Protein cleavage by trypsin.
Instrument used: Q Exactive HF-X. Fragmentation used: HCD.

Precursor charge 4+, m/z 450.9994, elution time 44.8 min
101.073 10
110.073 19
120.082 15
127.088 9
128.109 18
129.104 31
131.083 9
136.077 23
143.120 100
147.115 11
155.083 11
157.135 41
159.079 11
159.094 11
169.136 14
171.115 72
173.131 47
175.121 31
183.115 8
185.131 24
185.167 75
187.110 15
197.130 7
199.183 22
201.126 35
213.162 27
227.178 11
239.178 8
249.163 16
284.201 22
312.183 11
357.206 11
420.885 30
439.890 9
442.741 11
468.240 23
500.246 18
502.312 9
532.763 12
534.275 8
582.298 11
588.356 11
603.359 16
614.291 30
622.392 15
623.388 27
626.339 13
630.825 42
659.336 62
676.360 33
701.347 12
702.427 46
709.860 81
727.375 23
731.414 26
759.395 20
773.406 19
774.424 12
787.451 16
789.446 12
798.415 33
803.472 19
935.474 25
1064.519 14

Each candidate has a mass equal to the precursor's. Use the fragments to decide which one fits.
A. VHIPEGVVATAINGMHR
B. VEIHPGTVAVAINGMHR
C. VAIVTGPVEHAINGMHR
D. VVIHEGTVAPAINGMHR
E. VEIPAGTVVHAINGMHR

Best fit: C

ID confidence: 0.99
Labelled peaks: 110.073 (Imm-H), 127.088 (int(GP-CO)), 131.083 (int(TG-CO)), 143.120 (a2), 155.083 (int(GP)), 157.135 (int(AI-CO)), 159.079 (int(TG)), 169.136 (int(PV-CO)), 171.115 (b2), 173.131 (int(VT-CO)), 175.121 (y1), 183.115 (int(VT-H2O)), 185.131 (int(AI)), 185.167 (int(IV-CO)), 197.130 (int(PV)), 201.126 (int(VT)), 213.162 (int(IV)), 284.201 (b3), 312.183 (y2), 420.885 (y11^3+), 439.890 (y12^3+), 468.240 (y8^2+), 500.246 (y4), 532.763 (y9^2+), 534.275 (int(PVEHA)), 582.298 (y10^2+), 614.291 (y5), 630.825 (y11^2+), 659.336 (y12^2+), 701.347 (y13-NH3^2+), 709.860 (y13^2+), 727.375 (y6), 759.395 (y14^2+), 798.415 (y7), 935.474 (y8), 1064.519 (y9)